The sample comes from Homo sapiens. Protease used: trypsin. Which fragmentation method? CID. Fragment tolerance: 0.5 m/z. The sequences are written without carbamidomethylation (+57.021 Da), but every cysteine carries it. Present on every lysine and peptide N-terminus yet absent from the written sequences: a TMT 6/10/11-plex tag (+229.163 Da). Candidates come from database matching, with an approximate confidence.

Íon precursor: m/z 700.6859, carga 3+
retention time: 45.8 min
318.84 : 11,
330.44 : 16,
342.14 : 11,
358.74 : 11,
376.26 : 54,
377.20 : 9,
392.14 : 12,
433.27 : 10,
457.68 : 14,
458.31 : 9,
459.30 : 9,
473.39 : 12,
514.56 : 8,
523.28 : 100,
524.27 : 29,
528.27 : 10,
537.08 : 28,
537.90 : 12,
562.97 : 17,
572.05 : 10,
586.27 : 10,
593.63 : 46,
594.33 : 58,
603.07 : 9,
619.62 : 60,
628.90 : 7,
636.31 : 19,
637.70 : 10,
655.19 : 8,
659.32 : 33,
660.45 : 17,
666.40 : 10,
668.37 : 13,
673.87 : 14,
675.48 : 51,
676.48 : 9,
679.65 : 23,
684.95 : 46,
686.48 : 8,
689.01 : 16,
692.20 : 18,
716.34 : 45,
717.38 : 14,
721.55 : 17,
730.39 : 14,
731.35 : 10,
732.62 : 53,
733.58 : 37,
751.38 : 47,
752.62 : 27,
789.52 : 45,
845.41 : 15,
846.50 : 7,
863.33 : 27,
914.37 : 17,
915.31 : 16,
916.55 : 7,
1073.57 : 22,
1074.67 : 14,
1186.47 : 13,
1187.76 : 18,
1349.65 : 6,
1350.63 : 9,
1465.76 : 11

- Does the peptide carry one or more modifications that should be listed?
  Yes; oxidation on M12.

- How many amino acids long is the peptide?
  Residues: 13.

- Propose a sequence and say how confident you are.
  VENCPDELYDIM(+15.99)K
ID confidence: confident

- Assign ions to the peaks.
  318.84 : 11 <y3 2+>,
330.44 : 16 <?>,
342.14 : 11 <?>,
358.74 : 11 <?>,
376.26 : 54 <y1>,
377.20 : 9 <y1 M+1>,
392.14 : 12 <?>,
433.27 : 10 <?>,
457.68 : 14 <y5 2+>,
458.31 : 9 <b2>,
459.30 : 9 <?>,
473.39 : 12 <?>,
514.56 : 8 <y6 2+>,
523.28 : 100 <y2>,
524.27 : 29 <y2 M+1>,
528.27 : 10 <b7-H2O 2+>,
537.08 : 28 <b7 2+>,
537.90 : 12 <?>,
562.97 : 17 <?>,
572.05 : 10 <?>,
586.27 : 10 <?>,
593.63 : 46 <b8 2+>,
594.33 : 58 <?>,
603.07 : 9 <?>,
619.62 : 60 <?>,
628.90 : 7 <?>,
636.31 : 19 <y3 or y8 2+>,
637.70 : 10 <?>,
655.19 : 8 <?>,
659.32 : 33 <?>,
660.45 : 17 <?>,
666.40 : 10 <b9-H2O 2+>,
668.37 : 13 <?>,
673.87 : 14 <?>,
675.48 : 51 <b9 2+>,
676.48 : 9 <?>,
679.65 : 23 <?>,
684.95 : 46 <y9 2+>,
686.48 : 8 <?>,
689.01 : 16 <?>,
692.20 : 18 <?>,
716.34 : 45 <?>,
717.38 : 14 <?>,
721.55 : 17 <?>,
730.39 : 14 <?>,
731.35 : 10 <?>,
732.62 : 53 <b10 2+ or b4>,
733.58 : 37 <?>,
751.38 : 47 <y4>,
752.62 : 27 <?>,
789.52 : 45 <b11 2+>,
845.41 : 15 <?>,
846.50 : 7 <?>,
863.33 : 27 <b12 2+>,
914.37 : 17 <y5>,
915.31 : 16 <?>,
916.55 : 7 <?>,
1073.57 : 22 <b7>,
1074.67 : 14 <b7 M+1>,
1186.47 : 13 <b8>,
1187.76 : 18 <?>,
1349.65 : 6 <b9>,
1350.63 : 9 <?>,
1465.76 : 11 <?>

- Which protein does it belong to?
  Tyrosine-protein kinase Lyn (LYN, P07948), residues 465 to 477.

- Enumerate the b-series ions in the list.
  b2, b7, b8, b9, b11 and b12.

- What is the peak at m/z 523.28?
  m/z 523.28 represents y2, namely the last 2 residues (MK), charge 1+.